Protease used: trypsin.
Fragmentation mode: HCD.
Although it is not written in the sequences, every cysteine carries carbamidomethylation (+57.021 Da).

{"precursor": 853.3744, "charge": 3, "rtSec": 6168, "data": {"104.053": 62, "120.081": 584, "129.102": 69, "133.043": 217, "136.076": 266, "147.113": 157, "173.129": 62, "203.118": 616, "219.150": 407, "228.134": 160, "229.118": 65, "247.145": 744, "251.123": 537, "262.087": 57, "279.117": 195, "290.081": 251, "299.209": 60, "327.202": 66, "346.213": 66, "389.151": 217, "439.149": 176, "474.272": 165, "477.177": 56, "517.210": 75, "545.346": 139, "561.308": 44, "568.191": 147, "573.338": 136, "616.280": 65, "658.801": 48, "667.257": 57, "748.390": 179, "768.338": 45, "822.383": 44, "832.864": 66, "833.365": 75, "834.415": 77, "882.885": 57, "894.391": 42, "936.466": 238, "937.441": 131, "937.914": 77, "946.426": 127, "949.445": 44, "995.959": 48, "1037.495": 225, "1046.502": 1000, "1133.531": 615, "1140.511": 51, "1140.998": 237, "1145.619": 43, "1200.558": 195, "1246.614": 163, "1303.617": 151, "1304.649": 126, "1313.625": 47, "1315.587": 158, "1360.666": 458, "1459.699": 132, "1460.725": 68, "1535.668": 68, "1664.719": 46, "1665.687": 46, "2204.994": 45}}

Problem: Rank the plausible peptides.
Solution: FMCEVQVEGYN(deam)YTGMGNSTNKK
How sure: 0.99

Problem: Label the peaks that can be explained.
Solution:
104.053 immonium M
120.081 immonium F
129.102 y1-H2O
133.043 immonium C(cam)
136.076 immonium Y
147.113 y1
251.123 a2
279.117 b2
327.202 internal VQV
389.151 internal CEV
439.149 b3
517.210 internal CEVQ
568.191 b4
667.257 b5
748.390 y7
768.338 y14++
832.864 y15++
833.365 y15++ isotope
894.391 b7
936.466 y9
937.441 y17-H2O++
937.914 y17-NH3++
946.426 y17++
995.959 y18++
1037.495 y10
1140.511 y20++
1200.558 y11
1315.587 y12
1535.668 y14
1664.719 y15

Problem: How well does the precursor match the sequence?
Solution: We calculate m/z 853.3714, so the error is +3.5 ppm.